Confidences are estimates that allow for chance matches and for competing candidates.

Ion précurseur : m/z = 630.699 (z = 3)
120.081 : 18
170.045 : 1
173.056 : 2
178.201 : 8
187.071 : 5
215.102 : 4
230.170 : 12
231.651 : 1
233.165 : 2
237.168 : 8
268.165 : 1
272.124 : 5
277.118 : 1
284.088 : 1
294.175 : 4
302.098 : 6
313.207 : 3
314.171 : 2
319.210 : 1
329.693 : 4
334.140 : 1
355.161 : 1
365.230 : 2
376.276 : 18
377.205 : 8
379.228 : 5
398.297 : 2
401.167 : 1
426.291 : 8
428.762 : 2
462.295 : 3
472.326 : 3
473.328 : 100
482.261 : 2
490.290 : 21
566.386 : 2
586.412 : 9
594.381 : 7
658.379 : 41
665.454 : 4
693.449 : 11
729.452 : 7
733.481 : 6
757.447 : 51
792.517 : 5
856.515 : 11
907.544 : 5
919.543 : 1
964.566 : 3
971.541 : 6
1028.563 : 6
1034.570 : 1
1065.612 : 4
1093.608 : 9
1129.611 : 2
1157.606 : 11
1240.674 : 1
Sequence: (tmt)-M(ox)IPAVVDGEFLPK(tmt)
ID confidence: 99%
Elemental formula: C82[13C]8H146N16[15N]2O23S | Share of listed intensity explained: 89% | Bonds covered: 11 of 12 | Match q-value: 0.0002 | Protein: Pyrethroid hydrolase Ces2a (Ces2a, Q8QZR3) | Location: 308-320 | Observed mass: 1889.075 Da | Order taken from the database: P3-A4
Peak annotations: y1 376.276, y2 473.328, y2++ 237.168, y3 586.412, y4 733.481, y6 919.543, y7 1034.570, b1 377.205, b2 490.290, b4 658.379, b5 757.447, b6 856.515, b7 971.541, b8 1028.563, b9 1157.606, b2-CH4SO 426.291, b4-CH4SO 594.381, b5-CH4SO 693.449, b6-CH4SO 792.517, b7-CH4SO 907.544, b8-CH4SO 964.566, b9-CH4SO 1093.608, b10-CH4SO 1240.674, a2 462.295, a5 729.452, a9 1129.611, internal DG 173.056, internal GE 187.071, internal VD 215.102, internal PAV 268.165, internal VDG 272.124, internal EF 277.118, internal DGE-H2O 284.088, internal DGE 302.098, internal VVD 314.171, internal GEF 334.140, internal VDGE 401.167, internal PAVVD 482.261, imm(F) 120.081, cleaved tag 230.170

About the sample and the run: Species sampled: Mus musculus. Conditions of this sample: run type: fraction series; material: liver; genotype: Hlcs floxed; time: 24 h fasted; tmt mix: eGFP-injected control and iCre-injected Hlcs liver knockout; fraction: 7. Proteins were digested with trypsin. Mass spectrometer Orbitrap Fusion Lumos, fragmentation HCD.